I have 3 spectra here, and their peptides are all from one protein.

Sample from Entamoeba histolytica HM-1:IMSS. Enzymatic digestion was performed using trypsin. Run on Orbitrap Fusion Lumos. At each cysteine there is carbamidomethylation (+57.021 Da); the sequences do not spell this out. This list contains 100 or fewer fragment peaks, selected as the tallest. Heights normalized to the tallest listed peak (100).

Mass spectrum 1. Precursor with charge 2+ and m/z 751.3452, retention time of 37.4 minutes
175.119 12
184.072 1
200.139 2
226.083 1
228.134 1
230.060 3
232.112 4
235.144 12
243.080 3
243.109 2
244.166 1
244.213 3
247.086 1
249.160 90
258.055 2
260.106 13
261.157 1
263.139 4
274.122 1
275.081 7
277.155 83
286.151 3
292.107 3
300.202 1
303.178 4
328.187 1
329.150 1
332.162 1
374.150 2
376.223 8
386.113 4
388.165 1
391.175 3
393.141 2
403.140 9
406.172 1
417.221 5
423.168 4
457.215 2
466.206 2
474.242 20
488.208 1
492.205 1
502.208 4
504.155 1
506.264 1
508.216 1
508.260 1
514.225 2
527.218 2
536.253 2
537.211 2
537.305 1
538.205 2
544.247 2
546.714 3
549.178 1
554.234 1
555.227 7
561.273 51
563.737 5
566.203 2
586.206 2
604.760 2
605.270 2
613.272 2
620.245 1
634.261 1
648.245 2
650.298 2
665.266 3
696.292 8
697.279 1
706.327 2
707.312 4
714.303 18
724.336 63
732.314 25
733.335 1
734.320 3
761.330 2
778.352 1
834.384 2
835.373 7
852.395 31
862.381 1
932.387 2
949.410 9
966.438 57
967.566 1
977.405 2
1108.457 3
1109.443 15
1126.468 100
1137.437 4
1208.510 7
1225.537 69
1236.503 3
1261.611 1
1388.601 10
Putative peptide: IYVCNQYSGNQR - 0.99
Peak assignments: 1126.468 y9, 249.160 a2, 277.155 b2, 1225.537 y10, 724.336 y6, 966.438 y8, 561.273 y5, 852.395 y7, 474.242 y4, 1109.443 y9-NH3, 260.106 internal VC, 235.144 internal YV-CO, 175.119 y1, 1388.601 y11, 403.140 internal CNQ, 949.410 y8-NH3, 376.223 b3, 1208.510 y10-NH3, 275.081 internal CN, 555.227 y9-NH3++, 835.373 y7-NH3, 417.221 y3, 563.737 y9++, 303.178 y2, 423.168 internal YVC, 232.112 internal VC-CO, 263.139 internal YV, 707.312 y6-NH3, 502.208 internal VCNQ, 286.151 y2-NH3, 1108.457 y9-H2O, 650.298 b5, 544.247 y5-NH3, 243.109 internal NQ, 604.760 y10-NH3++, 374.150 internal VCN, 537.211 internal YVCN, 834.384 y7-H2O, 566.203 internal CNQY, 457.215 y4-NH3, 613.272 y10++, 761.330 b6-NH3, 536.253 b4, 706.327 y6-H2O, 778.352 b6, 406.172 internal NQY, 508.260 a4, 247.086 internal CN-CO

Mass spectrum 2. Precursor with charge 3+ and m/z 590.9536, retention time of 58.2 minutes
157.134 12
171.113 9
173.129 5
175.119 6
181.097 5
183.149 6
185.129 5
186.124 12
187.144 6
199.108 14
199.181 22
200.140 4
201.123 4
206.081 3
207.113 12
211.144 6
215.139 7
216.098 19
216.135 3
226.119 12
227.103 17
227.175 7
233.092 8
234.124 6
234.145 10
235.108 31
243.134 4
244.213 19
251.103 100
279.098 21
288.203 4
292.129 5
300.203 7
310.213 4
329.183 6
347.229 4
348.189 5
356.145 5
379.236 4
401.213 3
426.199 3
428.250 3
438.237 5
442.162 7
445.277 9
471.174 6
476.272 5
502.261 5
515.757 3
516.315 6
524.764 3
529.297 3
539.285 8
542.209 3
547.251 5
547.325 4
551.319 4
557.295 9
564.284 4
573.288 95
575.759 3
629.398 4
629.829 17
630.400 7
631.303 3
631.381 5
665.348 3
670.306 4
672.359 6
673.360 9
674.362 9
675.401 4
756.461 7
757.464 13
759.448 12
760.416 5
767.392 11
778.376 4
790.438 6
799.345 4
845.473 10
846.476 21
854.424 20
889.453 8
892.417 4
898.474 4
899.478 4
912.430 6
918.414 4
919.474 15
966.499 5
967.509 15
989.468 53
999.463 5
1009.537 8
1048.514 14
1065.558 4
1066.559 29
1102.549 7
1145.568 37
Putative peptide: DYYALPEEDAKELSK - 0.99
Peak assignments: 251.103 a2, 573.288 y10++, 1145.568 y10, 279.098 b2, 629.829 y11++, 919.474 y8, 1048.514 y9, 234.145 y2, 442.162 b3, 790.438 y7, 471.174 internal PEED, 329.183 internal AKE, 476.272 y4, 356.145 internal PEE, 348.189 internal YAL, 564.284 y10-H2O++, 675.401 y6, 347.229 y3, 670.306 internal PEEDAK, 524.764 y9++, 542.209 internal PEEDA, 665.348 y12++, 216.135 y2-H2O, 515.757 y9-H2O++
Likely also present: ILEEGKIPNFETPER (3+), giving 175.119 y1, 227.175 b2, 401.213 y3, 502.261 y4, 631.303 y5, 778.376 y6, 892.417 y7, 989.468 y8, 1102.549 y9

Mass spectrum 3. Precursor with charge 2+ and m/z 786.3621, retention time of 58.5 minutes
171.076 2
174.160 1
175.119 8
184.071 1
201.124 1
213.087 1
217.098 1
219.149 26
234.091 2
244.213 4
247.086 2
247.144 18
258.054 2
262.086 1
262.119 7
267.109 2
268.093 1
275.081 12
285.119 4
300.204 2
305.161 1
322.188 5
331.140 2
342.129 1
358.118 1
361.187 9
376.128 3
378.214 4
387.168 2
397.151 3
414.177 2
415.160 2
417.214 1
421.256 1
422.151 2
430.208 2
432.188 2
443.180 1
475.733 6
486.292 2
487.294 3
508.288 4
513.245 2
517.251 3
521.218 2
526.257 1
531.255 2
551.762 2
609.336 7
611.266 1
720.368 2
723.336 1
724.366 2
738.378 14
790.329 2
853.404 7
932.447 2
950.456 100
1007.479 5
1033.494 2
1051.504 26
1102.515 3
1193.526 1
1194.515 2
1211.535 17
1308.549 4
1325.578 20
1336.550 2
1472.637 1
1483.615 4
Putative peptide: VFNCTPDETSVFR - 0.99
Peak assignments: 950.456 y8, 219.149 a2, 1051.504 y9, 1325.578 y11, 247.144 b2, 1211.535 y10, 738.378 y6, 275.081 internal NC, 361.187 b3, 175.119 y1, 609.336 y5, 853.404 y7, 262.119 internal FN, 475.733 y8++, 322.188 y2, 1308.549 y11-NH3, 508.288 y4, 517.251 y9-H2O++, 376.128 internal NCT, 932.447 y8-H2O, 422.151 internal FNC, 521.218 b4, 720.368 y6-H2O, 1194.515 y10-NH3, 247.086 internal NC-CO, 234.091 internal CT-CO, 1033.494 y9-H2O, 1472.637 y12, 421.256 y3, 526.257 y9++, 262.086 internal CT, 358.118 internal NCT-H2O, 443.180 internal TPDE, 213.087 internal PD, 342.129 internal PDE, 1193.526 y10-H2O, 305.161 y2-NH3

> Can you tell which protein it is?
Protein transport protein SEC23 (EHI_008730, A0A8U0WPW4).

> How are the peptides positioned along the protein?
VFNCTPDETSVFR (553-565), DYYALPEEDAKELSK (644-658), IYVCNQYSGNQR (666-677).

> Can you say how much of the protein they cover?
Residues covered: 40; residues in the protein: 721; coverage: 6%.